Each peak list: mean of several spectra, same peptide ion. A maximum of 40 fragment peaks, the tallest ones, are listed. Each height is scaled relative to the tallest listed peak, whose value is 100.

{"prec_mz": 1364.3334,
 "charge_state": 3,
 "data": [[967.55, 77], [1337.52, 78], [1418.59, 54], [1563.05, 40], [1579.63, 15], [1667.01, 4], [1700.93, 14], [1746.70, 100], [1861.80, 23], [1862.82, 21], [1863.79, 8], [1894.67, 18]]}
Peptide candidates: {"[+304.2054]-GLHEILPPIEVVVGSISNADPAC[+57.0215]PDEWEDDLDER": "low"}
Fragment matches: 967.55 is b6 | 1337.52 is b23(2+) | 1418.59 is y11 | 1563.05 is y28(2+) | 1667.01 is y30-H2O(2+) | 1700.93 is b13 | 1746.70 is y14 | 1861.80 is y15 | 1862.82 is y15+i | 1894.67 is b32(2+)

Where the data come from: Species: Arabidopsis thaliana. Acquired with CID fragmentation. MS2 resolution: low (0.5 m/z tolerance).